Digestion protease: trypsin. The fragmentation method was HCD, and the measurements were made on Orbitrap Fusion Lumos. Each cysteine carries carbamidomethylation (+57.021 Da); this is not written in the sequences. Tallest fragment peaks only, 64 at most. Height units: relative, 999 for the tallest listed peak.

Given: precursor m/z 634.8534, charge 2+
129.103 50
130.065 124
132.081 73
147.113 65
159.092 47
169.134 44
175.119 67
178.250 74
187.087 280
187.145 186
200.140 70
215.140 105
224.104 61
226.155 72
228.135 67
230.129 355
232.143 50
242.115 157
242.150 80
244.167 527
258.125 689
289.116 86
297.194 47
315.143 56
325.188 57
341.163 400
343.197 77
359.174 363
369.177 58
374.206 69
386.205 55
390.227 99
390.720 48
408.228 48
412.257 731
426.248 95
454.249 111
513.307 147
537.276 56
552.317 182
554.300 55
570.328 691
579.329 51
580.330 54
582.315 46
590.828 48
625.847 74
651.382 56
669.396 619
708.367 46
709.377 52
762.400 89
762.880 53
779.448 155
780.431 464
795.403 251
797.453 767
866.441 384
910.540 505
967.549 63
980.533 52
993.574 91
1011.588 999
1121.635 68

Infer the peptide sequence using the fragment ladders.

At charge 2+, a precursor m/z of 634.8534 gives a neutral mass of 1267.692 Da.

Here is the y series, read from the C-terminus and starting from water plus a proton (19.018):
y1 147.113: +128.095 = K
y2 244.167: +97.054 = P
y4 412.257: +168.090 = possibly A + P
y5 513.307: +101.050 = T
y6 570.328: +57.021 = G
y7 669.396: +99.068 = V
y8 797.453: +128.057 = Q
y9 910.540: +113.087 = L/I
y10 1011.588: +101.048 = T
Whole peptide (MH+) minus the last y ion: 257.11 = possibly A + W, or E + Q

b series, reading in from the N-terminus, initial value a proton (1.007):
b2 258.125: +257.118 = possibly A + W, or E + K, or E + Q
b3 359.174: +101.049 = T

These steps get as far as <gap 257.118>TLQVGT<gap 168.090>PK, leaving the gaps open. Each L may be isoleucine.

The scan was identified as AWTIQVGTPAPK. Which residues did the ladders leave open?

257.118 Da is AW, whose residues add up to 257.116.
168.090 Da is PA, whose residues add up to 168.090.
The whole peptide comes to 1267.692 Da, against 1267.692 measured.

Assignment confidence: 99%
Ions assigned:
  129.10 y1-H2O
  147.11 y1
  159.09 imm(W)
  187.15 int TI-CO
  200.14 int QV-CO
  215.14 int TI
  226.16 y2-H2O
  228.14 int QV
  230.13 a2
  242.15 int IQ
  244.17 y2
  258.13 b2
  297.19 y3-H2O
  325.19 int TIQ-H2O
  341.16 b3-H2O
  343.20 int TIQ
  359.17 b3
  386.21 int QVGT
  390.23 y8-H2O++
  390.72 y8-NH3++
  412.26 y4
  454.25 b4-H2O
  513.31 y5
  552.32 y6-H2O
  570.33 y6
  590.83 y11-NH3++
  625.85 precursor-H2O++
  651.38 y7-H2O
  669.40 y7
  779.45 y8-H2O
  780.43 y8-NH3
  797.45 y8
  910.54 y9
  993.57 y10-H2O
  1011.59 y10